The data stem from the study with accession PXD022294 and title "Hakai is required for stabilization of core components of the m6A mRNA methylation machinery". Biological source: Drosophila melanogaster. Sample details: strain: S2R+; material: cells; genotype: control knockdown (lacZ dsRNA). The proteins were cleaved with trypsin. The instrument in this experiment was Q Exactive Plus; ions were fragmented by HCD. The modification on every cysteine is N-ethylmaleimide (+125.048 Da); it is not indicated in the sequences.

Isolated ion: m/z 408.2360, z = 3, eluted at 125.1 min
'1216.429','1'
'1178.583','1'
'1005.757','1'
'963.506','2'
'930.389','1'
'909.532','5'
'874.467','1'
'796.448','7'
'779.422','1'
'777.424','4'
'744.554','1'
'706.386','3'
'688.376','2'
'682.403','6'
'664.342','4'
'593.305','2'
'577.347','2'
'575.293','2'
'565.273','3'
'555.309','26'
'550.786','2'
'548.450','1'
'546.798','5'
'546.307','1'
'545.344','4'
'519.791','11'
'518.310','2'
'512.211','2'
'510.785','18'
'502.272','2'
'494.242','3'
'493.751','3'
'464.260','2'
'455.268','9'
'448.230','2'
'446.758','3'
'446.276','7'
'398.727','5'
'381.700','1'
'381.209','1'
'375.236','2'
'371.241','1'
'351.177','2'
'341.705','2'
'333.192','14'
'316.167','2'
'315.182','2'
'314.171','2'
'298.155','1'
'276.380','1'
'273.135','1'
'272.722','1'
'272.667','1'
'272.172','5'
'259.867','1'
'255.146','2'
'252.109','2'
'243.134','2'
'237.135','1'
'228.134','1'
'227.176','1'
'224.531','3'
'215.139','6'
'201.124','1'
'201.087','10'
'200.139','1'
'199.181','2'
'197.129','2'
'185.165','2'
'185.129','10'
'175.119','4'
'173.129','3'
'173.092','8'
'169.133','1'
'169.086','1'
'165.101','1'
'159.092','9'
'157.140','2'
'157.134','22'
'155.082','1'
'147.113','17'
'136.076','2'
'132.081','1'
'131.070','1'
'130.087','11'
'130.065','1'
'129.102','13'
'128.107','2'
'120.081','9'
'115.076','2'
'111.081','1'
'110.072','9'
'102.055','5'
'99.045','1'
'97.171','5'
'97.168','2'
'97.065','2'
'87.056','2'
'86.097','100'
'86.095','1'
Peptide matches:
1. LAELNHVLWK, 99%
Formula: C58H91N15O14 | Theoretical neutral mass: 1221.6870 Da | Backbone bonds with an ion: 9 of 9 | Source protein: Integrator complex assembly factor Brat1 (Brat1, Q9VDE8) | Position in protein: 331-340 | Taxon: Drosophila melanogaster
Interpreted peaks:
m/z 86.097: imm. L/I
m/z 555.309: y9(2+)
m/z 157.134: a2
m/z 510.785: y8-18(2+)
m/z 147.113: y1
m/z 333.192: y2
m/z 129.102: y1-18
m/z 519.791: y8(2+)
m/z 130.087: y1-17
m/z 201.087: internal AE
m/z 185.129: b2
m/z 110.072: imm. H
m/z 159.092: imm. W
m/z 455.268: y7(2+)
m/z 173.092: internal AE-28
m/z 796.448: y6
m/z 446.276: y3
m/z 215.139: internal EL-28
m/z 682.403: y5
m/z 398.727: y6(2+)
m/z 909.532: y7
m/z 546.798: y9-17(2+)
m/z 102.055: imm. E
m/z 777.424: b7
m/z 545.344: y4
m/z 446.758: y7-17(2+)
m/z 314.171: b3
m/z 341.705: y5(2+)
m/z 316.167: y2-17
m/z 464.260: internal LNHV
m/z 315.182: y2-18
m/z 351.177: internal NHV
m/z 87.056: imm. N
m/z 243.134: internal EL
m/z 252.109: internal NH
m/z 546.307: y9-18(2+)
m/z 200.139: internal LN-28
m/z 237.135: internal HV
m/z 228.134: internal LN
m/z 779.422: y6-17